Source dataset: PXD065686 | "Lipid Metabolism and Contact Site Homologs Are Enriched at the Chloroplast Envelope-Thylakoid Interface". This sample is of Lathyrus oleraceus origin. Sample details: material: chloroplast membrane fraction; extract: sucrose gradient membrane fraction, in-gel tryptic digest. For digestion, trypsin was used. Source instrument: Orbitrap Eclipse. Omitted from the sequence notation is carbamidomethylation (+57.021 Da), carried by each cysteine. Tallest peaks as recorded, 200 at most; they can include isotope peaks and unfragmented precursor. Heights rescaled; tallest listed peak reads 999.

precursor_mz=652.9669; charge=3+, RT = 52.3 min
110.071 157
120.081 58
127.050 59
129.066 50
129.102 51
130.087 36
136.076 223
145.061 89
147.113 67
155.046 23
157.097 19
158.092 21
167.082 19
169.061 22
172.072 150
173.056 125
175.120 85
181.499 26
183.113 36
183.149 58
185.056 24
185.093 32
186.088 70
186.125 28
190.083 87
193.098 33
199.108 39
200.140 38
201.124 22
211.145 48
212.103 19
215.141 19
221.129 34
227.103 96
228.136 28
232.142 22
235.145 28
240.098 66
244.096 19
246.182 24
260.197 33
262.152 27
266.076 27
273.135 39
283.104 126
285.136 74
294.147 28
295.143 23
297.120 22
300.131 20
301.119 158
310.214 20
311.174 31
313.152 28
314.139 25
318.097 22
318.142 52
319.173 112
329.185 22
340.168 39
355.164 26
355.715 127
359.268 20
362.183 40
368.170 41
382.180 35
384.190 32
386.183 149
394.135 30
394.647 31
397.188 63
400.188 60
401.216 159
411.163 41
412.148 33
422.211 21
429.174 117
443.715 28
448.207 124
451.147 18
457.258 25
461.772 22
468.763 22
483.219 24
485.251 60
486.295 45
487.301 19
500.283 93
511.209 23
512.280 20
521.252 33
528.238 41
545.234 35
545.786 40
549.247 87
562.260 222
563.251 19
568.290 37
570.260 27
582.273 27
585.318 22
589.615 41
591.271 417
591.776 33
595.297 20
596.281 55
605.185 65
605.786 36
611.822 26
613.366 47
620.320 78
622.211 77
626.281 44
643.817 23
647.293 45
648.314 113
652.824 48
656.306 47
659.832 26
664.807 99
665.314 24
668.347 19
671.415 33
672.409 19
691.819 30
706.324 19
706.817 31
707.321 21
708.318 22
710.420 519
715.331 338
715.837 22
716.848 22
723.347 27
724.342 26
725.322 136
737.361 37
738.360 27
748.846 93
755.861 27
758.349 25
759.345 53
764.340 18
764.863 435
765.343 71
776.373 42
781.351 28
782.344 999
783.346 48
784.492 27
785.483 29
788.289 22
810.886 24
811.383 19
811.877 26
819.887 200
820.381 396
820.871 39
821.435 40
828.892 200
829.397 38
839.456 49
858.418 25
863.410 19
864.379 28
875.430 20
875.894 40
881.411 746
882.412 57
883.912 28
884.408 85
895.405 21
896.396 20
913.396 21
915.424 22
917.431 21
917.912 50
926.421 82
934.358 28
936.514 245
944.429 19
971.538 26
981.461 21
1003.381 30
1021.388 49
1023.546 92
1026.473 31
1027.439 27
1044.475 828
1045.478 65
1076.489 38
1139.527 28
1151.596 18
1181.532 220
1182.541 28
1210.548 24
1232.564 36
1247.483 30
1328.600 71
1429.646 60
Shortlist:
* DGQQVTFHYVGYNESGR [99%]
Modified residues: none; Precursor mass error: +1.4 ppm; Intensity explained: 60%; Bonds covered: 14 of 16; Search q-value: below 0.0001; Source protein: peptidylprolyl isomerase (KIW84_046351, A0A9D4XLM0); Location: 150-166; Species: Pisum sativum; Measured neutral mass: 1955.879 Da
Assignments: y1 (175.120); y2 (232.142); y3 (319.173); y5 (562.260); y6 (725.322); y7 (782.344); y8 (881.411); y9 (1044.475); y10 (1181.532); y10^2 (591.271); y11 (1328.600); y11^2 (664.807); y12 (1429.646); y12^2 (715.331); y13^2 (764.863); y14^2 (828.892); b2 (173.056); b3 (301.119); b4 (429.174); b5 (528.238); b9 (1076.489); b11 (1232.564); y1-17 (158.092); y5-17 (545.234); y7-18 (764.340); y8-18 (863.410); y8-17 (864.379); y9-18 (1026.473); y9-17 (1027.439); y10-18^2 (582.273); y12-18^2 (706.324); y12-17^2 (706.817); y13-18^2 (755.861); y14-18^2 (819.887); y14-17^2 (820.381); y15-18^2 (883.912); y15-17^2 (884.408); b2-18 (155.046); b3-18 (283.104); b4-18 (411.163); b4-17 (412.148); b5-17 (511.209); b7-18 (758.349); b8-18 (895.405); b8-17 (896.396); a2 (145.061); precursor-17^3 (647.293); int VG-28 (129.102); int VG (157.097); int VT-18 (183.113); int GQ (186.088); int QV-28 (200.140); int VT (201.124); int QV (228.136); int FH (285.136); int QVT-18 (311.174); int QVT (329.185); int TFH-18 (368.170); int TFH (386.183); int VTFH (485.251); int TFHY (549.247); imm. H (110.071); imm. F (120.081); imm. Y (136.076); y10^2+i (591.776); y11^2+i (665.314); y12-17^2+i (707.321); y12^2+i (715.837); y7+i (783.346); y14^2+i (829.397); y8+i (882.412); y9+i (1045.478); y10+i (1182.541)
Likely interfering peptide: YGDDGNPSQSPEPLVPER [z=3] - y3 (401.216); b4 (451.147); y4 (500.283); y5 (613.366); b6 (622.211); y6 (710.420); b9 (934.358); y8 (936.514); b10 (1021.388); y9 (1023.546); b12 (1247.483)